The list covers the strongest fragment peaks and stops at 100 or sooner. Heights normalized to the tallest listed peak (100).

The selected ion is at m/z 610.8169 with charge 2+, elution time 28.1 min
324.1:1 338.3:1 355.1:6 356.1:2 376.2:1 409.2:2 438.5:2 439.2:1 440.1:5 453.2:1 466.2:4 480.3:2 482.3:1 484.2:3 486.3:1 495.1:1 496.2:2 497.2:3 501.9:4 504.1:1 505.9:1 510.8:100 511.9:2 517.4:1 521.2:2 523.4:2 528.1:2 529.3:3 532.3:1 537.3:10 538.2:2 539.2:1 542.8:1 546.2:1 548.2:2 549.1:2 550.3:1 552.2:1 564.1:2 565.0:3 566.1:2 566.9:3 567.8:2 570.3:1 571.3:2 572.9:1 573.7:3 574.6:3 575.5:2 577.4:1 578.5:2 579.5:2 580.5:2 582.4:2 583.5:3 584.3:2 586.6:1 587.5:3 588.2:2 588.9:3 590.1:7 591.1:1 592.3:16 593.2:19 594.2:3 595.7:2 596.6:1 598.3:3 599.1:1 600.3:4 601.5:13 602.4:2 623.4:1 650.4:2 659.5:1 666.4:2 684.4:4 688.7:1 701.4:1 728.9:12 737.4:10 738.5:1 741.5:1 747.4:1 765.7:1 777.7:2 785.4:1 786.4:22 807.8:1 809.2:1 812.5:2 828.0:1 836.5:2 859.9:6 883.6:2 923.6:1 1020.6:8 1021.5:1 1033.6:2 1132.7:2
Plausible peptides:
1. AQ[+0.9840]PSVSLGAAYR [98%]
Elemental formula: C53H85N15O18; Mass error: -0.4 ppm; Matched intensity: 42%; Bonds covered: 7 of 11; Organism: Homo sapiens; Measured neutral mass: 1219.619 Da; Order not shown by the fragments: A1-Q2, P3-S4, A10-R12
Ion assignments: 466.2: b(5)-H2O; 480.3: y(4); 484.2: b(5); 510.8: y(10)^2; 537.3: y(5); 538.2: y(5) 13C; 601.5: p-H2O^2; 650.4: y(6); 684.4: b(7); 737.4: y(7); 738.5: y(7) 13C; 812.5: b(9); 836.5: y(8); 1020.6: y(10); 1021.5: y(10) 13C

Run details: The sample comes from Homo sapiens. The sample: strain: HEK293T; material: cells; treatment: bait: MALAT1-targeting guide RNA; method: CARPID proximity labelling, LC-MS/MS. Proteins were cut into peptides with trypsin. The fragment scans are low resolution (about ±0.5 m/z).